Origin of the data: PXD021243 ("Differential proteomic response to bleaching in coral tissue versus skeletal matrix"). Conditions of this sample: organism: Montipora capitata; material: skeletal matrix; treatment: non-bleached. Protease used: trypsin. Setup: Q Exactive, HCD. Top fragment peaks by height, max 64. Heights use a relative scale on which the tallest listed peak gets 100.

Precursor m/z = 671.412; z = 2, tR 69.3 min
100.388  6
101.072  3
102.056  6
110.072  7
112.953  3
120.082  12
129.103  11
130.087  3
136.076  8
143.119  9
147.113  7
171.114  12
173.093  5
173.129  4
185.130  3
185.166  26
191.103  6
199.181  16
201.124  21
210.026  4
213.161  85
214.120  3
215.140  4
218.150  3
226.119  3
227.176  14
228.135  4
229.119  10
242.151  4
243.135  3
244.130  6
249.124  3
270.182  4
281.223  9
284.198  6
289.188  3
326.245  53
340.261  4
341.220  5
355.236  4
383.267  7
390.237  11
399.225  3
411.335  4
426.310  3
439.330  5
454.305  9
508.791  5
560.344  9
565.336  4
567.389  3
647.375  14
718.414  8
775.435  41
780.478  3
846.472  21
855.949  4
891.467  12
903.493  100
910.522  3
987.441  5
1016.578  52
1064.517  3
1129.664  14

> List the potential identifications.
VLILGAGSAGITAAK
Confidence: 95%
Other contenders: nothing close

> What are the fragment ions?
y1-H2O = 129.10, y1-NH3 = 130.09, int. LG-CO = 143.12, y1 = 147.11, int. LG = 171.11, int. TA = 173.09, a2 = 185.17, int. LI-CO = 199.18, y2-NH3 = 201.12, b2 = 213.16, int. IT = 215.14, y2 = 218.15, int. TAA-H2O = 226.12, int. LI = 227.18, int. LGA = 242.15, int. TAA = 244.13, int. ILG = 284.20, y3 = 289.19, b3 = 326.25, int. LIL = 340.26, int. ILGA = 355.24, y4 = 390.24, a4 = 411.34, b4 = 439.33, y12(2+) = 508.79, y6 = 560.34, y13(2+) = 565.34, b6 = 567.39, y8 = 718.41, y9 = 775.44, y10 = 846.47, y11 = 903.49, y12 = 1016.58, y13 = 1129.66

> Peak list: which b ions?
b2, b3, b4 and b6.

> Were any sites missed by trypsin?
Zero.

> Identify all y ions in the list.
y1, y2, y3, y4, y6, y8, y9, y10, y11, y12 and y13.